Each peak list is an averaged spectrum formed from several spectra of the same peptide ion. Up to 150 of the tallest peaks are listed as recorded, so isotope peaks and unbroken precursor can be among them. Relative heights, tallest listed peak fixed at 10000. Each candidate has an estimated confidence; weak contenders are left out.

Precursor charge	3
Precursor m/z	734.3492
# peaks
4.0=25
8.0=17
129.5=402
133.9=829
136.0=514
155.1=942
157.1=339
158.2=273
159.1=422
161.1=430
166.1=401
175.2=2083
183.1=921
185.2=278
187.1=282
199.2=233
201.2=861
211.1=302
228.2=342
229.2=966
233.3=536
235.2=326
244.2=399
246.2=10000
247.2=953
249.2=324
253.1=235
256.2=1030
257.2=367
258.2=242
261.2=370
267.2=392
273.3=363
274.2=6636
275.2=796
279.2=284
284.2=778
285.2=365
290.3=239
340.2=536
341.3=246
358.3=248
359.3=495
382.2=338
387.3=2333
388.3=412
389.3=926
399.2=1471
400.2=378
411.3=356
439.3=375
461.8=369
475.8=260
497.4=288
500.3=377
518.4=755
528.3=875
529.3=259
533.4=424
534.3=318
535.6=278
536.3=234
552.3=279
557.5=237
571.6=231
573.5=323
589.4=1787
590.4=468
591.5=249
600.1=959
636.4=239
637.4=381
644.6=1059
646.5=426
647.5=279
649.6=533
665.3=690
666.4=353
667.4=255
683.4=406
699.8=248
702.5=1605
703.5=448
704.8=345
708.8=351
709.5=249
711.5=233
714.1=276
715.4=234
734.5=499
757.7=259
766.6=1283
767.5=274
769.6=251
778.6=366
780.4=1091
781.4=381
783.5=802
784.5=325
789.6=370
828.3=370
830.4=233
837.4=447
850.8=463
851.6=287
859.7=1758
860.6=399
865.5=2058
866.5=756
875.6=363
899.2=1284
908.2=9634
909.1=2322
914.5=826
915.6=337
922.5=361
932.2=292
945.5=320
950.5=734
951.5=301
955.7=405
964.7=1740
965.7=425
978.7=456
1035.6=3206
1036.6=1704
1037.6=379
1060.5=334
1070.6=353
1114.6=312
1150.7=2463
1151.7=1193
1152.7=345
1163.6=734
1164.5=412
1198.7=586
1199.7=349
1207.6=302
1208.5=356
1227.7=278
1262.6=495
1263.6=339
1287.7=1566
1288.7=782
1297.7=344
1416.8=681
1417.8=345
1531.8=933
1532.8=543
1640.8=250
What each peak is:
175.2 y1
290.3 y2
389.3 y3
589.4 y5
702.5 y6
865.5 y7
978.7 y8
1035.6 y9
1150.7 y10
1287.7 y11
644.6 y11++
1416.8 y12
1531.8 y13
766.6 y13++
859.7 y14++
908.2 y15++
964.7 y16++
274.2 b2
387.3 b3
914.5 b7
500.3 y4-H2O
899.2 y15-H2O++
256.2 b2-H2O
246.2 a2
359.3 a3
159.1 imm(W)
388.3 b3 iso1
590.4 y5 iso1
703.5 y6 iso1
866.5 y7 iso1
915.6 b7 iso1
1036.6 y9 iso1
1151.7 y10 iso1
1288.7 y11 iso1
1417.8 y12 iso1
1532.8 y13 iso1
Interpretation: C[Carbamidomethyl]LIPWDEHDGLYLAEVDR
Probability correct: 99%
Modified residues: carbamidomethylation on C1
Formula: C98H145N25O31S
Cleavages seen: 15 of 17
Residues the ladder does not order: C1-L2, A14-E15

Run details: Sample organism: Zea mays. Fragmentation was done with HCD. Expect fragment mass errors of up to 0.5 m/z.